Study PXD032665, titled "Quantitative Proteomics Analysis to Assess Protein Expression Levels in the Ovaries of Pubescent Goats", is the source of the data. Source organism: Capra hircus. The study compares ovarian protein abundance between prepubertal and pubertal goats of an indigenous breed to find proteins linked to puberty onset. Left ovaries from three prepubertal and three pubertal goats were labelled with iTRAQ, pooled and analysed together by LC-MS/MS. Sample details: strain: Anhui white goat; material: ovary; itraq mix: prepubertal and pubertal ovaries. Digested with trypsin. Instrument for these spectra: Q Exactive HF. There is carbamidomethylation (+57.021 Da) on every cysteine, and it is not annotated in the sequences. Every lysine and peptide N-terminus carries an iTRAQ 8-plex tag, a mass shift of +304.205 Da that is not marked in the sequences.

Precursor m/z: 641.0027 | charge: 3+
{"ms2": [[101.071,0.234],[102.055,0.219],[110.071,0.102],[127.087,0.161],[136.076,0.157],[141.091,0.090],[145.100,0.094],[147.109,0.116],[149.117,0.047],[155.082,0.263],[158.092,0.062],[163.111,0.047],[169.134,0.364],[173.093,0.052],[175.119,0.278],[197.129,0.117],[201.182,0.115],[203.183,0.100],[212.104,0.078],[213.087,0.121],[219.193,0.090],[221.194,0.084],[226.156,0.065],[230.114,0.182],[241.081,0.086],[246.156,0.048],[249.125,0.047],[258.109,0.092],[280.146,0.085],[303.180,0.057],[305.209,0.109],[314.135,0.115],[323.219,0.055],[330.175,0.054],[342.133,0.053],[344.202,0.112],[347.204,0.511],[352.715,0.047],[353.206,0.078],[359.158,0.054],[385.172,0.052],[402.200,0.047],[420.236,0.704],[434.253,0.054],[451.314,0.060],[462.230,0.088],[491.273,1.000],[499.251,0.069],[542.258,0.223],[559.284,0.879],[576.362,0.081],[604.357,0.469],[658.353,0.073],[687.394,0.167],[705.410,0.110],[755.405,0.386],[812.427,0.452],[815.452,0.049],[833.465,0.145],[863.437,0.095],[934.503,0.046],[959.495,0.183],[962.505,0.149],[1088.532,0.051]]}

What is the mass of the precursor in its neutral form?
(m/z − 1.00728) × 3 = 1919.986 Da.

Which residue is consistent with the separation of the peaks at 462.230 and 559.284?
The difference is 97.054, which corresponds to proline (P), residue mass 97.053.

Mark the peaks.
491.273 = b2; 559.284 = y5; 420.236 = b1; 347.204 = y3; 604.357 = b3; 812.427 = y8; 755.405 = y7; 169.134 = int. PV-CO; 175.119 = y1; 155.082 = int. GP; 101.071 = Imm-Q; 542.258 = y5-NH3; 102.055 = Imm-E; 959.495 = y9; 230.114 = int. TQ; 687.394 = b4-H2O; 127.087 = int. GP-CO; 962.505 = b6; 833.465 = b5; 213.087 = int. PD; 197.129 = int. PV; 314.135 = int. PDT; 705.410 = b4; 258.109 = int. QE; 462.230 = y4; 280.146 = y5^2; 576.362 = a3; 212.104 = int. TQ-H2O; 658.353 = y6; 158.092 = y1-NH3; 330.175 = y3-NH3; 359.158 = int. TQE; 173.093 = int. TA; 385.172 = int. PDTA; 1088.532 = y10; 815.452 = b5-H2O; 246.156 = y2

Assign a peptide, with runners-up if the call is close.
N[Deamidated]AITQEFGPVPDTAR (prob. 0.99)

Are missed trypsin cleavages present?
Missed sites: 0.

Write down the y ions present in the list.
y1, y2, y3, y4, y5, y6, y7, y8, y9 and y10.